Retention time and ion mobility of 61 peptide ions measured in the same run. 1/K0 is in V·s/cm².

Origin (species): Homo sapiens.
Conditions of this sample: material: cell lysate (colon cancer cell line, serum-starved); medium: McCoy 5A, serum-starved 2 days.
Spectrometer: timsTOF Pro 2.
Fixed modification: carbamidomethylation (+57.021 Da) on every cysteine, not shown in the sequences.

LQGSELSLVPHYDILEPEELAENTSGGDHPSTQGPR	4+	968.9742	41.8	1.074
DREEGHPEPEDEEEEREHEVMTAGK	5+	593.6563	15.1	0.851
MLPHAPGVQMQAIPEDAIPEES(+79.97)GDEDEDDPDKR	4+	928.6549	36.0	1.015
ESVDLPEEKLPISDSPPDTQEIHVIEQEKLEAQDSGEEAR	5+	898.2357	37.5	1.077
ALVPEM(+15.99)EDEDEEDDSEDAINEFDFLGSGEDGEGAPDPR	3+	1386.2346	47.4	1.167
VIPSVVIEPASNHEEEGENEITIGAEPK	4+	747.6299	34.8	1.002
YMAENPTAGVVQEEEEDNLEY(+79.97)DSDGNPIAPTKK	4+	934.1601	36.1	1.042
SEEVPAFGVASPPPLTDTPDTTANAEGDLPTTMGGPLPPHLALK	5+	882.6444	48.0	1.088
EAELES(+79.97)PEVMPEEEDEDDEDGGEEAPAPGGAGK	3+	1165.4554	32.7	1.079
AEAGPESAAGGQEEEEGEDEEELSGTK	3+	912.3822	20.8	1.042
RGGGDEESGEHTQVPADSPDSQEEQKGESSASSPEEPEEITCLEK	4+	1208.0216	22.9	1.021
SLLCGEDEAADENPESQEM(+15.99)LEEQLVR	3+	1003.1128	37.5	1.030
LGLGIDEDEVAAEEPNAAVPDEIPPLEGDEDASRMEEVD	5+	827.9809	48.4	1.068
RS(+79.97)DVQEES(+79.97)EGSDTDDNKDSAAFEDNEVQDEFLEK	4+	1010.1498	35.1	0.951
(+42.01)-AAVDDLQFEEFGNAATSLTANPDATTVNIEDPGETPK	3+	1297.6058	50.3	1.263
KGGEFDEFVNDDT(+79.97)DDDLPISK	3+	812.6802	37.8	0.933
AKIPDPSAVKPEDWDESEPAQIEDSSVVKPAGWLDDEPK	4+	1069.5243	39.2	1.126
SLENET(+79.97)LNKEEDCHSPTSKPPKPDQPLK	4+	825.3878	17.6	0.993
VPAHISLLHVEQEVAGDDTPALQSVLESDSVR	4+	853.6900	44.2	0.863
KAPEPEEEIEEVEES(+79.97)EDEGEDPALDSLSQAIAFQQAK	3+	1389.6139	47.8	1.201
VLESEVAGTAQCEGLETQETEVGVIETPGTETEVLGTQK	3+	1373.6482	41.0	1.225
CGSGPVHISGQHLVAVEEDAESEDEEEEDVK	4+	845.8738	27.9	0.909
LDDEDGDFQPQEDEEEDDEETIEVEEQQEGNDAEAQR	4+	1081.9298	33.3	1.092
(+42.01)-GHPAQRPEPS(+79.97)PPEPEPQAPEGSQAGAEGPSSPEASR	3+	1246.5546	48.8	1.140
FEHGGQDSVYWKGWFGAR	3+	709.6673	32.1	0.940
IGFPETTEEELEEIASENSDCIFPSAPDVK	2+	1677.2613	49.9	1.455
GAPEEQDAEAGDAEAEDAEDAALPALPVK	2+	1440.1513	37.5	1.380
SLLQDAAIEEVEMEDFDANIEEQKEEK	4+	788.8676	46.1	0.975
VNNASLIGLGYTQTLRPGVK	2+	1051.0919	33.0	1.360
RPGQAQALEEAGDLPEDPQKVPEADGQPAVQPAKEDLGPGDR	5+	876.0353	28.6	1.067
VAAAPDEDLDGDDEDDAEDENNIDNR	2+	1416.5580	24.5	1.298
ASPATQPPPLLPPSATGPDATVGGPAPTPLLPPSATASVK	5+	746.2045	45.0	1.008
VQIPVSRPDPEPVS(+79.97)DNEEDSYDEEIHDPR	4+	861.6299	30.1	0.995
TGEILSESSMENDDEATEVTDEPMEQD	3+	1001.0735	37.4	0.982
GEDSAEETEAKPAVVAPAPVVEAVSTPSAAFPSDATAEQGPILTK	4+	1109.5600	43.2	1.110
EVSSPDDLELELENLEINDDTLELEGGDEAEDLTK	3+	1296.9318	50.5	1.162
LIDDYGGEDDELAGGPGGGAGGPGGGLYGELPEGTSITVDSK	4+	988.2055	43.3	1.192
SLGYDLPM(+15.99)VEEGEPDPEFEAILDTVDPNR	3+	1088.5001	50.7	1.078
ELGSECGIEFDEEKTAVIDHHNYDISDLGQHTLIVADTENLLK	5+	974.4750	44.0	1.039
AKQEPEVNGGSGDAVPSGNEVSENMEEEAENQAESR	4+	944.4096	27.6	0.922
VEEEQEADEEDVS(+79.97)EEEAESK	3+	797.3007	18.9	0.893
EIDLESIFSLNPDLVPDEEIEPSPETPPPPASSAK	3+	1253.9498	51.3	1.144
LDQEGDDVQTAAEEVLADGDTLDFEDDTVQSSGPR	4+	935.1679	48.8	1.096
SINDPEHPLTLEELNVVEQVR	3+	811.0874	40.5	0.942
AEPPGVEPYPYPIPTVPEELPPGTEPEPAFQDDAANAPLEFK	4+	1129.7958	49.6	1.170
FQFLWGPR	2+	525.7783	39.4	0.842
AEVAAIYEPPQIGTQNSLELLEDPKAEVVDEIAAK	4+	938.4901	48.2	1.133
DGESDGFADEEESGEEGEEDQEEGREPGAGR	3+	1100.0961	20.3	1.006
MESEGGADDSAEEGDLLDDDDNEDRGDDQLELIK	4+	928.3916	36.9	1.075
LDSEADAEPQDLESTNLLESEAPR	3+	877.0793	36.5	1.033
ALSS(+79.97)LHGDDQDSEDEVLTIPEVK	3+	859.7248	37.6	1.035
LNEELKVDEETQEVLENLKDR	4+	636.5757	37.7	0.885
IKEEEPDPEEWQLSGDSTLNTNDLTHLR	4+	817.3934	36.8	0.984
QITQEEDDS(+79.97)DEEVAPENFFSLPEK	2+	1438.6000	46.6	1.338
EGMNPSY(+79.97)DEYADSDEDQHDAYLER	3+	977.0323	28.4	1.009
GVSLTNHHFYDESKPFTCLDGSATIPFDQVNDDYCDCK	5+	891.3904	38.7	1.078
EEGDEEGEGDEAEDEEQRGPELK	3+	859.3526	16.7	0.900
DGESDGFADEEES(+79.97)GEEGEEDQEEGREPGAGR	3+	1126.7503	21.8	1.006
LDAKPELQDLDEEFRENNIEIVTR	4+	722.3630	39.8	0.812
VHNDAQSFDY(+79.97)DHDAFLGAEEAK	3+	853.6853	28.9	0.943
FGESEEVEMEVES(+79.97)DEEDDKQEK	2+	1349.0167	26.8	1.289